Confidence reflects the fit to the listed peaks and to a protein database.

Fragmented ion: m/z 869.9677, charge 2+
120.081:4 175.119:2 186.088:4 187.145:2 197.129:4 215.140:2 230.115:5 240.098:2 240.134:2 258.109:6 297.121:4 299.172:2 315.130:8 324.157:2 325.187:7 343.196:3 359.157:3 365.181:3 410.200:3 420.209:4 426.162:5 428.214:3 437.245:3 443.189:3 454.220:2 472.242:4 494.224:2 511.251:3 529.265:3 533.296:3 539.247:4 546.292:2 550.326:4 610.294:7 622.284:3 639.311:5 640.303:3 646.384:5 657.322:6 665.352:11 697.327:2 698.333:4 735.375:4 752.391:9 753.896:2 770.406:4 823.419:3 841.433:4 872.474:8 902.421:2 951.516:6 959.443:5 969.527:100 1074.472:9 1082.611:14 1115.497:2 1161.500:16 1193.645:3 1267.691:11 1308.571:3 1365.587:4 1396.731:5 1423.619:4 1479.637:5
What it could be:
1. LTQEGQLPPELLDSAK - 0.99
Modifications: none
Theoretical neutral mass: 1737.9149 Da
Precursor error: +3.4 ppm
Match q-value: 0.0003
Protein match: Uncharacterized protein (SMACR_06902, A0A8S8ZYG8)
Residues: 487-502
Order taken from the database: L1-T2, P9-E10, D13-K16
Peak labels: 186.088: int(GQ), 187.145: a2, 197.129: b2-H2O, 215.140: b2, 230.115: int(TQ), 240.098: int(QE-H2O), 258.109: int(QE), 297.121: int(QEG-H2O), 299.172: int(GQL), 315.130: int(QEG), 324.157: int(PPE), 325.187: b3-H2O, 343.196: b3, 359.157: int(TQE), 420.209: y4, 428.214: int(EGQL), 443.189: int(QEGQ), 472.242: b4, 511.251: b5-H2O, 529.265: b5, 533.296: y5, 550.326: int(PPELL), 639.311: b6-H2O, 646.384: y6, 657.322: b6, 665.352: int(PPELLD), 752.391: b7-H2O, 753.896: y14-H2O^2, 770.406: b7, 872.474: y8, 951.516: y9-H2O, 969.527: y9, 1082.611: y10, 1193.645: y11-NH3, 1267.691: y12, 1396.731: y13

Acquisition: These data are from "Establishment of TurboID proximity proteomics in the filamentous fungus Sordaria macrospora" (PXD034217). The biological material was derived from Sordaria macrospora. Mycelium ground in liquid nitrogen, lysed, SDS-denatured; biotinylated proteins enriched on Strep-Tactin Sepharose, short SDS-PAGE, in-gel trypsin digest, C18 StageTips; nanoLC C18 50 cm, Q Exactive HF, HCD, label-free quantification (MaxQuant). Recorded for this sample: material: mycelium; medium: Sordaria Westergaard's medium with 50 nM biotin and 40 mg/L arginine; time: 4 days growth; treatment: biotin boost 10 µM, 30 min; extract: biotin affinity purification (Strep-Tactin). Protein cleavage by trypsin. Acquired on Q Exactive HF. Multiply charged fragments may be listed at their singly charged m/z, since the data were charge-deconvoluted.